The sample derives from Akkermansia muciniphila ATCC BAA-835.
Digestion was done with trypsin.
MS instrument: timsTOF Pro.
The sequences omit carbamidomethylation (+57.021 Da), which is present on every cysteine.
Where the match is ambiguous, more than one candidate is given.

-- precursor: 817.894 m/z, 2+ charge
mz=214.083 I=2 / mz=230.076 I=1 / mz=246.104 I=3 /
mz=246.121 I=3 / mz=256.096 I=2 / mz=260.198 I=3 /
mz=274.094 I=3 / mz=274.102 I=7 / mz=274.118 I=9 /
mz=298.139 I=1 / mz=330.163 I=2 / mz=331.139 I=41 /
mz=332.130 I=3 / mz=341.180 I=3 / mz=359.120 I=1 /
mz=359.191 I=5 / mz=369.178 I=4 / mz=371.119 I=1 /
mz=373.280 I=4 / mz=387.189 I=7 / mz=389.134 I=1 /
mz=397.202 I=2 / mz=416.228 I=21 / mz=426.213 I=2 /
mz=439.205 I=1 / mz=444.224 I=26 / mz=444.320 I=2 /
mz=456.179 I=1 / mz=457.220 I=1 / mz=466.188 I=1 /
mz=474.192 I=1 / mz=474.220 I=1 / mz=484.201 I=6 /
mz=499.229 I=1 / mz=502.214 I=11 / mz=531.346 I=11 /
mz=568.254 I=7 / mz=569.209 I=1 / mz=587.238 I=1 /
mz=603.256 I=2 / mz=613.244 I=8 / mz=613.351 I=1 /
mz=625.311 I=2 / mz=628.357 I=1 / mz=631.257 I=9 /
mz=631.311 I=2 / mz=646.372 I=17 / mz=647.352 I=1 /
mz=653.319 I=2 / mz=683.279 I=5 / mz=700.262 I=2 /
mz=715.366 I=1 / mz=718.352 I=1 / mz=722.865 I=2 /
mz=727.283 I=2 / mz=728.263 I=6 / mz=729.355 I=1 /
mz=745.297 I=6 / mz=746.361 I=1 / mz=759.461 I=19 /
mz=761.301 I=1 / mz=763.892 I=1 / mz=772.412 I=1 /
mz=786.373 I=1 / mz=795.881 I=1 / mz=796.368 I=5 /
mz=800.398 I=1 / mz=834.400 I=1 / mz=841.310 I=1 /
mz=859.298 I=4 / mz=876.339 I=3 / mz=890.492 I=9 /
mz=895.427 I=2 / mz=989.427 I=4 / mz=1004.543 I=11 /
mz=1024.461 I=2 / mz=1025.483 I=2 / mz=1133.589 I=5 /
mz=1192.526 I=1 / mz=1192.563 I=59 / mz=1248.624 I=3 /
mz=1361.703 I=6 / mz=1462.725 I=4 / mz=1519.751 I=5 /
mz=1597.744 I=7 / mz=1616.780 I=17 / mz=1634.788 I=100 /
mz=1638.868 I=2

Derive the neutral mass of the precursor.
Take the m/z, subtract 1.00728, multiply what remains by 2, and you get 1633.773 Da.

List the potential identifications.
N[Deamidated]GTLDENMLDSAILK, probability 99%

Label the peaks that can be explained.
260.198 → y2 +LK
373.280 → y3 +I
444.320 → y4 +A
531.346 → y5 +S
646.372 → y6 +D
759.461 → y7 +L
890.492 → y8 +M
1004.543 → y9 +N
1133.589 → y10 +E
1248.624 → y11 +D
1361.703 → y12 +L
1462.725 → y13 +T
1519.751 → y14 +G
274.102 → b3 +N[Deamidated]GT
387.189 → b4 +L
502.214 → b5 +D
631.257 → b6 +E
745.297 → b7 +N
876.339 → b8 +M
989.427 → b9 +L
628.357 → y6-H2O
722.865 → y13-H2O++
256.096 → b3-H2O
369.178 → b4-H2O
484.201 → b5-H2O
613.244 → b6-H2O
727.283 → b7-H2O
728.263 → b7-NH3
859.298 → b8-NH3
246.104 → a3
359.191 → a4
474.220 → a5
1634.788 → parent
330.163 → internal-TLD
359.120 → internal-DEN

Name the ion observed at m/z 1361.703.
What appears at m/z 1361.703 is y12, namely the last 12 residues (LDENMLDSAILK), charge 1+.

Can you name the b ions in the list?
b3, b4, b5, b6, b7, b8 and b9.

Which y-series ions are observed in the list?
y2, y3, y4, y5, y6, y7, y8, y9, y10, y11, y12, y13 and y14.

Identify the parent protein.
Glutamine amidotransferase class-II (Amuc_0458, B2UNI4), residues 399 to 413.